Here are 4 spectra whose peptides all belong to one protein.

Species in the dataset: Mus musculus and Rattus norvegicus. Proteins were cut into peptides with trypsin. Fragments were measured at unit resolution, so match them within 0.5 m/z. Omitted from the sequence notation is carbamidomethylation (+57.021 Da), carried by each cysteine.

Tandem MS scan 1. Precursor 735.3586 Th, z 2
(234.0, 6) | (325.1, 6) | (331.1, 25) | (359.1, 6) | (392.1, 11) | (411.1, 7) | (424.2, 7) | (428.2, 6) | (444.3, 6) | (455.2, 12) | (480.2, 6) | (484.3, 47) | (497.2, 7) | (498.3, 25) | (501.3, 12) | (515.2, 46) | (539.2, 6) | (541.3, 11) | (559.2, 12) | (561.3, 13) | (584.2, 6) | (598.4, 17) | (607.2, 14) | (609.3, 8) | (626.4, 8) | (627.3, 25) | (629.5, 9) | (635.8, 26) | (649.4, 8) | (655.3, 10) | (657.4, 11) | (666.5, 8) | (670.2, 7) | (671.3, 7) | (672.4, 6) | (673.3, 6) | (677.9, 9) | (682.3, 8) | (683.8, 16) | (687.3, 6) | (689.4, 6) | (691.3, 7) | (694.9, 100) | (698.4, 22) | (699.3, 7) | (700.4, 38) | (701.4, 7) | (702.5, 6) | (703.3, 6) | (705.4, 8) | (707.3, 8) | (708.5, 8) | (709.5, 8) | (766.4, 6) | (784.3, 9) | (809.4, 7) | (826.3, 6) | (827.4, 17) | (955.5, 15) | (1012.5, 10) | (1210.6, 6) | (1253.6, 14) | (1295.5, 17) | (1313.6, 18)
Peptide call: AQGPSGQEAESPRR
Estimated confidence: firm
Assignments: {"y2": 331.1, "y3": 428.2, "y4": 515.2, "y10^2": 559.2, "y11^2": 607.2, "y12^2": 635.8, "b13": 1295.5, "y3-NH3": 411.1, "y4-H2O": 497.2, "y6-NH3": 698.4, "y7-NH3": 827.4, "y9-NH3": 1012.5, "y12-NH3": 1253.6, "b5-NH3": 424.2, "b6-H2O": 480.2, "b7-NH3": 609.3, "b9-NH3": 809.4, "b6 or y4-NH3": 498.3, "b10 or y8-NH3": 955.5, "y6-NH3 13C": 699.3}

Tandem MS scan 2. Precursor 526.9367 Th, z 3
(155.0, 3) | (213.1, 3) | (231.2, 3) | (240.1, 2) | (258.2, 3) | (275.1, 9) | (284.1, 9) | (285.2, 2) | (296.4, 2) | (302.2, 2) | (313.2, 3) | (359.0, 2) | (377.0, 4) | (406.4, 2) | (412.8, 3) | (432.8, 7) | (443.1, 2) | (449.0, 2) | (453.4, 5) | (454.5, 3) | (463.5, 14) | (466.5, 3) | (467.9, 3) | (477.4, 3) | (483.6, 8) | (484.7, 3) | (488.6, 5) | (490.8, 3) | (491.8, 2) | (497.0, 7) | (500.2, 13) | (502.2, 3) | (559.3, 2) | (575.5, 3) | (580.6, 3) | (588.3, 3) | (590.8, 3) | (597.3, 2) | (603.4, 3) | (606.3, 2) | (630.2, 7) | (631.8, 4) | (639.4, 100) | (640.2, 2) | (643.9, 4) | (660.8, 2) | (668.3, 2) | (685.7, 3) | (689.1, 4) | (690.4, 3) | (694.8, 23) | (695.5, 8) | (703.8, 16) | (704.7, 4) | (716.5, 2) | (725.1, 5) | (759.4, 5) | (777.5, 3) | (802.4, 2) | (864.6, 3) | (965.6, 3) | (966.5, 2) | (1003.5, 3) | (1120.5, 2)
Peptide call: ATEPSKTSSSAQEKK
Estimated confidence: firm
Assignments: {"y2": 275.1, "y5": 603.4, "y6": 690.4, "y7": 777.5, "y8": 864.6, "y8^2": 432.8, "y9": 965.6, "y11^2": 590.8, "y12^2": 639.4, "y13^2": 703.8, "b8": 802.4, "b12^2": 588.3, "y13-H2O^2": 694.8, "y13-H2O^3": 463.5, "b3-H2O": 284.1, "y9 13C": 966.5}

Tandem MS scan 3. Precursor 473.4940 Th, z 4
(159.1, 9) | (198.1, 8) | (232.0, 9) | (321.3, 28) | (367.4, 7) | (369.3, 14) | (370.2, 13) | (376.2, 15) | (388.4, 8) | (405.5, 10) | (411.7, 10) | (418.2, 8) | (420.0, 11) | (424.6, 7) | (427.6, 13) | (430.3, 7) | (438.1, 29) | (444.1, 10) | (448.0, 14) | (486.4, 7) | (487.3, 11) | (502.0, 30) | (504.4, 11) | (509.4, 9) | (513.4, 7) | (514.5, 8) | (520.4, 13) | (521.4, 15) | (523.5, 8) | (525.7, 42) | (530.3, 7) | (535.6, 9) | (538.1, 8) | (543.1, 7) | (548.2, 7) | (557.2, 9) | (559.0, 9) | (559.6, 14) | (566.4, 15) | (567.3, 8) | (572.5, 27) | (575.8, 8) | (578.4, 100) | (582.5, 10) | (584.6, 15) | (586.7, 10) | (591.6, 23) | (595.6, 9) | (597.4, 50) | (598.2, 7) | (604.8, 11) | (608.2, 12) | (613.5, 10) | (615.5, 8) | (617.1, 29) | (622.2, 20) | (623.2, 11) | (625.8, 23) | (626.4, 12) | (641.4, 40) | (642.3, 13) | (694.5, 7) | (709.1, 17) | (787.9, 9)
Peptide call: TGGTASPKHGRAEHQAASK
Estimated confidence: firm
Assignments: {"y4": 376.2, "y5": 504.4, "y6": 641.4, "y13^2": 709.1, "y14^3": 502.0, "y15^2": 787.9, "y17^3": 578.4, "y18^3": 597.4, "b2": 159.1, "b10^2": 448.0, "b13^2": 625.8, "b14^2": 694.5, "y5-H2O": 486.4, "y5-NH3": 487.3, "b3-H2O": 198.1, "b11^2 or y15^3": 525.7, "y6 13C": 642.3}

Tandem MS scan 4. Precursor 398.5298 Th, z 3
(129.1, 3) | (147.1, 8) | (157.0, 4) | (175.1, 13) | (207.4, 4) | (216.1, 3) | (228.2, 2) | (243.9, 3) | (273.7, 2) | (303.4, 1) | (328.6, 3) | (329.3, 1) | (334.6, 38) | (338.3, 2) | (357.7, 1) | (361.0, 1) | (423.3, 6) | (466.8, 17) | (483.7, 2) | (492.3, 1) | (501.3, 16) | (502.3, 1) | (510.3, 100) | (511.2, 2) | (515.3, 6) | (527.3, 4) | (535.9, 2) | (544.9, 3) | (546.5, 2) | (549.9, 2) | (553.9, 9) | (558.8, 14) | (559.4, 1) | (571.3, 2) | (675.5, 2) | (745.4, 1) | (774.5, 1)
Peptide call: SSSSAVEDQKR
Estimated confidence: firm
Assignments: {"y3^2": 216.1, "y4": 546.5, "y4^2": 273.7, "y5": 675.5, "y6": 774.5, "y7^2": 423.3, "y8^2": 466.8, "y10^2": 553.9, "y10-H2O^2": 544.9, "a2": 147.1, "y1 or b2": 175.1, "y9^2 or b10^2": 510.3}

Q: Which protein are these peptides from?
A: Protein bassoon (Bsn, O88737, Mus musculus).